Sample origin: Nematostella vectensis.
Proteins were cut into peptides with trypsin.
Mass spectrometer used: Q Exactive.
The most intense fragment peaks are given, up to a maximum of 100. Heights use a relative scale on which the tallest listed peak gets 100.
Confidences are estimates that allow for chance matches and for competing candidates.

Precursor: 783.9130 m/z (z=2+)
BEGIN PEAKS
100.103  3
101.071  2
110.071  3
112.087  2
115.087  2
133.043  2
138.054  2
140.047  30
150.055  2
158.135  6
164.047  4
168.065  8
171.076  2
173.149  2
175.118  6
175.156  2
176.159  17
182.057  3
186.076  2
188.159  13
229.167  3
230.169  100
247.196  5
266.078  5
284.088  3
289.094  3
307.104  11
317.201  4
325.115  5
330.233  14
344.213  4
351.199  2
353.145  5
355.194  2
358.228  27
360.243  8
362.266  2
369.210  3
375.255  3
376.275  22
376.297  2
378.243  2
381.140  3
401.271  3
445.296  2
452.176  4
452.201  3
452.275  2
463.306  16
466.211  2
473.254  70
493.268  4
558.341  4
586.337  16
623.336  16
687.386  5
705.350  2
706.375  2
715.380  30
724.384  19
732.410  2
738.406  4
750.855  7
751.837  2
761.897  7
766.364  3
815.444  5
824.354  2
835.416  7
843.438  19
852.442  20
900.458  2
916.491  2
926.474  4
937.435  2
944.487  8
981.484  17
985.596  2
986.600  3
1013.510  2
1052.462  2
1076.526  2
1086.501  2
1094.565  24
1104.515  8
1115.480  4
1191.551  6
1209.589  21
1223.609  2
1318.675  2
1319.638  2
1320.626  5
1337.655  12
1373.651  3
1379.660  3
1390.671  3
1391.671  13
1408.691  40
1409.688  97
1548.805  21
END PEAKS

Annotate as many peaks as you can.
376.275 = y1 | 463.306 = y2 | 623.336 = y3 | 724.384 = y4 | 852.442 = y5 | 981.484 = y6 | 1094.565 = y7 | 1209.589 = y8 | 358.228 = b1 | 473.254 = b2 | 586.337 = b3 | 715.380 = b4 | 843.438 = b5 | 944.487 = b6 | 1104.515 = b7 | 1191.551 = b8 | 445.296 = y2-H2O | 706.375 = y4-H2O | 835.416 = y5-NH3 | 926.474 = b6-H2O | 1086.501 = b7-H2O | 330.233 = a1 | 558.341 = a3 | 687.386 = a4 | 815.444 = a5 | 916.491 = a6 | 1076.526 = a7 | 101.071 = immonium Q | 133.043 = immonium C(cam) | 230.169 = intact tag

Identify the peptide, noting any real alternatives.
[+229.1629]-QDLEQTC[+57.0215]SK[+229.1629]
P(correct): 0.99

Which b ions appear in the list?
b1, b2, b3, b4, b5, b6, b7 and b8.